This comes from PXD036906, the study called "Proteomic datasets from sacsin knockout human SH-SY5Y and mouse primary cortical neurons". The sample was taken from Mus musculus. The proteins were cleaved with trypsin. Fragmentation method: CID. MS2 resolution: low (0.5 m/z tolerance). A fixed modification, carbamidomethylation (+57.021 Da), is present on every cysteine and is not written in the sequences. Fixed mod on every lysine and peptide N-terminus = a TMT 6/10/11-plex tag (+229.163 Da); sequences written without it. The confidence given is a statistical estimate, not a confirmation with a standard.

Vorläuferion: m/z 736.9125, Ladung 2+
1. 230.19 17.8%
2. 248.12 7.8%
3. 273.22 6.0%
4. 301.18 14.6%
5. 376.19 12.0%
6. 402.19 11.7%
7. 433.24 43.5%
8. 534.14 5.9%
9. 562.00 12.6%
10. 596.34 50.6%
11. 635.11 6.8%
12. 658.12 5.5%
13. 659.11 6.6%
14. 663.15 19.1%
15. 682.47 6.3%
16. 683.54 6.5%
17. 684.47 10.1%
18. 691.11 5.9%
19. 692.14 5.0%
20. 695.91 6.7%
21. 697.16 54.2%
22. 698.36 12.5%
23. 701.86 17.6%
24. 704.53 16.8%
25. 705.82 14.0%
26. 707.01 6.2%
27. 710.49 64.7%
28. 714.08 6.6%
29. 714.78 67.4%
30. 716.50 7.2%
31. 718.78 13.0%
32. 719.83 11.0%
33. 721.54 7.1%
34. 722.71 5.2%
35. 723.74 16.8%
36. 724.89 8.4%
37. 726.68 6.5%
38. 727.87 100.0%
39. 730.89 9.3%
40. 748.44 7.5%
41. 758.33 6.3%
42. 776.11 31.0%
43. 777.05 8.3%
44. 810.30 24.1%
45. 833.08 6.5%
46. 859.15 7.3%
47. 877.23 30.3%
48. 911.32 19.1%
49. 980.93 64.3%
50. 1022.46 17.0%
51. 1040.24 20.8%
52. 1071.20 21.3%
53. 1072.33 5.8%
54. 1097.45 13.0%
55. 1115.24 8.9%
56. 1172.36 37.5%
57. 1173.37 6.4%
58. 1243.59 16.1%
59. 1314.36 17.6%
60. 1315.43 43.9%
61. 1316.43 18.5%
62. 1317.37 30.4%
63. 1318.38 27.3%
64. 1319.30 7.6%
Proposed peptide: ATCTLTYGK
Confidence: near certain
Modified residues: only the fixed ones | Chemical formula: C59[13C]8H111N13[15N]2O19S | Theoretical neutral mass: 1471.8110 Da | Precursor mass error: -0.4 ppm | Matched intensity: 44% | Bonds covered: 8 of 8 | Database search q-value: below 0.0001 | Source protein: Disco-interacting protein 2 homolog A (Dip2a, Q8BWT5) | Residues: 313-321 | Observed mass: 1471.810 Da | Residues the ladder does not order: none
Assignments:
1. 230.19 17.8% unassigned
2. 248.12 7.8% unassigned
3. 273.22 6.0% unassigned
4. 301.18 14.6% b1
5. 376.19 12.0% y1
6. 402.19 11.7% b2
7. 433.24 43.5% y2
8. 534.14 5.9% a3
9. 562.00 12.6% b3
10. 596.34 50.6% y3
11. 635.11 6.8% a4
12. 658.12 5.5% unassigned
13. 659.11 6.6% unassigned
14. 663.15 19.1% b4
15. 682.47 6.3% unassigned
16. 683.54 6.5% unassigned
17. 684.47 10.1% unassigned
18. 691.11 5.9% unassigned
19. 692.14 5.0% unassigned
20. 695.91 6.7% unassigned
21. 697.16 54.2% y4
22. 698.36 12.5% unassigned
23. 701.86 17.6% unassigned
24. 704.53 16.8% unassigned
25. 705.82 14.0% unassigned
26. 707.01 6.2% unassigned
27. 710.49 64.7% unassigned
28. 714.08 6.6% unassigned
29. 714.78 67.4% unassigned
30. 716.50 7.2% unassigned
31. 718.78 13.0% unassigned
32. 719.83 11.0% unassigned
33. 721.54 7.1% unassigned
34. 722.71 5.2% unassigned
35. 723.74 16.8% unassigned
36. 724.89 8.4% unassigned
37. 726.68 6.5% unassigned
38. 727.87 100.0% p-18^2+
39. 730.89 9.3% unassigned
40. 748.44 7.5% unassigned
41. 758.33 6.3% b5-18
42. 776.11 31.0% b5
43. 777.05 8.3% b5 isotope
44. 810.30 24.1% y5
45. 833.08 6.5% unassigned
46. 859.15 7.3% b6-18
47. 877.23 30.3% b6
48. 911.32 19.1% y6
49. 980.93 64.3% unassigned
50. 1022.46 17.0% unassigned
51. 1040.24 20.8% b7
52. 1071.20 21.3% unassigned
53. 1072.33 5.8% unassigned
54. 1097.45 13.0% b8
55. 1115.24 8.9% unassigned
56. 1172.36 37.5% y8
57. 1173.37 6.4% y8 isotope
58. 1243.59 16.1% unassigned
59. 1314.36 17.6% unassigned
60. 1315.43 43.9% unassigned
61. 1316.43 18.5% unassigned
62. 1317.37 30.4% unassigned
63. 1318.38 27.3% unassigned
64. 1319.30 7.6% unassigned